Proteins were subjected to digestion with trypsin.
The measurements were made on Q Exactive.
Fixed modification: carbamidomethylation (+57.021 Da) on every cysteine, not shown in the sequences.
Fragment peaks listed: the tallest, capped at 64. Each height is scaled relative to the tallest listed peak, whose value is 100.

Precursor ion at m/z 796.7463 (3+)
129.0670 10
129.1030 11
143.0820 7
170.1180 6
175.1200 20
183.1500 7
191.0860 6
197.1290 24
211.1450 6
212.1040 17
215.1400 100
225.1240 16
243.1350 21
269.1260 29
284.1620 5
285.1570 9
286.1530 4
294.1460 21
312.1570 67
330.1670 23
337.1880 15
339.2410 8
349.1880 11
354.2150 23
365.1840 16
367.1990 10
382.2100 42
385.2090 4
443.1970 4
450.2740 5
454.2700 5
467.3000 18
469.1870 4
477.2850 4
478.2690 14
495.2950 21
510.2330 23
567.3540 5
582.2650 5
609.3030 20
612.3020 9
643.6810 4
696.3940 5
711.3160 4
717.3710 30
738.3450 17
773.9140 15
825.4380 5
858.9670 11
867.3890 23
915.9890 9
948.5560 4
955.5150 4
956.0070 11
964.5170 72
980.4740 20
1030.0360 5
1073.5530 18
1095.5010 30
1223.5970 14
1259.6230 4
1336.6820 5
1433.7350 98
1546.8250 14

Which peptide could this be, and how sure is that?
EISMPNGLLPLKDIEEVGYDR, firm

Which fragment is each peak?
y1 at 175.1200, int. LP-CO at 183.1500, int. LP at 211.1450, int. PN at 212.1040, a2 at 215.1400, b2-H2O at 225.1240, b2 at 243.1350, int. PNG at 269.1260, int. NGL at 285.1570, b3-H2O at 312.1570, b3 at 330.1670, int. PLK at 339.2410, int. PNGL at 382.2100, b4-H2O at 443.1970, int. PLKD at 454.2700, int. PNGLL at 495.2950, y4 at 510.2330, int. PLKDI at 567.3540, y5 at 609.3030, y10^2+ at 612.3020, int. PLKDIE at 696.3940, b7-H2O at 711.3160, y12^2+ at 717.3710, y6 at 738.3450, y13^2+ at 773.9140, y15^2+ at 858.9670, y7 at 867.3890, y16^2+ at 915.9890, y17-H2O^2+ at 955.5150, y17-NH3^2+ at 956.0070, y17^2+ at 964.5170, y8 at 980.4740, y18^2+ at 1030.0360, y19^2+ at 1073.5530, y9 at 1095.5010, y10 at 1223.5970, y11 at 1336.6820, y12 at 1433.7350, y13 at 1546.8250

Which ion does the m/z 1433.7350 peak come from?
m/z 1433.7350 corresponds to y12, i.e. the last 12 residues (PLKDIEEVGYDR), charge 1+.

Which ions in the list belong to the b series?
b2 and b3.

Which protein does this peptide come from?
(thale cress) hypothetical protein (AT9943_LOCUS759, A0A5S9TFP6), residues 31 to 51; the same sequence is also encoded elsewhere (other genes: 2).